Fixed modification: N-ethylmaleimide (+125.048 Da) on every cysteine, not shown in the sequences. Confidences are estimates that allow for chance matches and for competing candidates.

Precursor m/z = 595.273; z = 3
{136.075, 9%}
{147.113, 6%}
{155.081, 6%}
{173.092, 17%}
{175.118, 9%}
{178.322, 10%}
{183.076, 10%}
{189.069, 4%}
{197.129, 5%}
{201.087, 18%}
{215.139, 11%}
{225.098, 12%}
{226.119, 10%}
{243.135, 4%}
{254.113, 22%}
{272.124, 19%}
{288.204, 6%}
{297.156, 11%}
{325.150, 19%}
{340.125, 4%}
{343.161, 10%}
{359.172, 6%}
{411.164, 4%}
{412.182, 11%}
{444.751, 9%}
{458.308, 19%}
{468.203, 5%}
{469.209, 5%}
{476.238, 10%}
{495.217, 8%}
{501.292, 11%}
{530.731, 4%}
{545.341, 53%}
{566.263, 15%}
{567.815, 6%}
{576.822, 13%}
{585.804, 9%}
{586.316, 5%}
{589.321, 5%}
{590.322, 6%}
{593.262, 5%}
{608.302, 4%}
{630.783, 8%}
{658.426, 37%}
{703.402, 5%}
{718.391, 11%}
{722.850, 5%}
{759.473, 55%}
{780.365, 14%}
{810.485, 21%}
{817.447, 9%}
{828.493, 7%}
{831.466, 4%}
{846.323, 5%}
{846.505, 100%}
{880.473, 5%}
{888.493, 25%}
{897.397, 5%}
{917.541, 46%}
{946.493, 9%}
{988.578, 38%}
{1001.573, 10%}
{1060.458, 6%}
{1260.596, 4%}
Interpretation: SHDALSIYDHCLER (strong, 90%)
Molecular formula: C76H114N22O26S
Calculated mass: 1782.7995 Da
Matched intensity: 12%
Bonds covered: 8 of 13
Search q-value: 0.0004
Order not shown by the fragments: S6-I7, D9-E13
Annotated peaks: y1 175.118, y6 897.397, y7 1060.458, y7 2+ 530.731, y9 2+ 630.783, y11 2+ 722.850, y12 2+ 780.365, y13 3+ 566.263, b2 225.098, b3 340.125, b4 411.164, b6-H2O 593.262, immonium Y 136.075
Looks chimeric with: EAAASTLSGIIR/2 at m/z 594.83, with b2 201.087, b3 272.124, y2 288.204, b4 343.161, y4 458.308, y5 545.341, y6 658.426, y7 759.473, y8 846.505, y9 917.541, y10 988.578

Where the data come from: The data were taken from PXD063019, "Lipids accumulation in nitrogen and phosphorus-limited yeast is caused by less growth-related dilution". The study's record names Yarrowia lipolytica and Rhodotorula toruloides. Protease used: trypsin. Ions fragmented via HCD.